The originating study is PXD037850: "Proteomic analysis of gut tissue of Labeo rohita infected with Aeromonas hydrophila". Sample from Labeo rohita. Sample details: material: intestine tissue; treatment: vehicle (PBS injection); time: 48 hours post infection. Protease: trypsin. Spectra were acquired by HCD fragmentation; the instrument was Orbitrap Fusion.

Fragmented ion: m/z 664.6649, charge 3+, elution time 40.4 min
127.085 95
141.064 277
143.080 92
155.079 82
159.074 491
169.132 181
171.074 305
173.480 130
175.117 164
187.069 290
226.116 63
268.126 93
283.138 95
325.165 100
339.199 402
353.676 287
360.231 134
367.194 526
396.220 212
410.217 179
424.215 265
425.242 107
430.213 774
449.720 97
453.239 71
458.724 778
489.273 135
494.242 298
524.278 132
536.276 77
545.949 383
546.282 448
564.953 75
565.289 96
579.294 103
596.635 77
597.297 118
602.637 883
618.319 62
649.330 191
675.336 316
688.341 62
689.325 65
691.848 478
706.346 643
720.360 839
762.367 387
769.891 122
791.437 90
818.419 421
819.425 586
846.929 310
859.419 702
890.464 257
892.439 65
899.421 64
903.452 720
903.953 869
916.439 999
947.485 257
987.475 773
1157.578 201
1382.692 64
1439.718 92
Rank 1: GEP(+15.99)GPVGPQGLAGPSGEEGKR
Confidence in the match: fairly confident, 90%
Modifications: oxidation on P3
Elemental formula: C83H134N26O31
Error: +1.0 ppm
Matched intensity: 76%
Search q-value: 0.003
Source protein: Collagen alpha-1(I) chain (H4Q32_017025, A0ABQ8M7K3)
Protein's organism: Labeo rohita
Fragment annotation: 127.085 -> int(GP-28), 143.080 -> int(P(+15.99)G-28), 155.079 -> int(GP), 159.074 -> a2, 171.074 -> int(P(+15.99)G), 175.117 -> y1, 187.069 -> b2, 226.116 -> int(PQ), 268.126 -> int(P(+15.99)GP), 283.138 -> int(GPQ), 339.199 -> int(LAGP), 360.231 -> y3, 367.194 -> int(P(+15.99)GPV), 396.220 -> int(PQGL), 424.215 -> int(P(+15.99)GPVG), 430.213 -> y8^2+, 449.720 -> y9-18^2+, 458.724 -> y9^2+, 489.273 -> y4, 494.242 -> y10^2+, 524.278 -> int(PQGLAG), 536.276 -> int(PVGPQG), 564.953 -> y18^3+, 565.289 -> y18^3+ iso1, 579.294 -> y12^2+, 602.637 -> y19^3+, 618.319 -> y5, 675.336 -> y6, 689.325 -> b8-18, 691.848 -> y14^2+, 720.360 -> y15^2+, 762.367 -> y7, 769.891 -> y16^2+, 818.419 -> y17^2+, 846.929 -> y18^2+, 859.419 -> y8, 899.421 -> y9-17, 903.452 -> y19^2+, 903.953 -> y19^2+ iso1, 916.439 -> y9, 987.475 -> y10, 1157.578 -> y12, 1382.692 -> y14, 1439.718 -> y15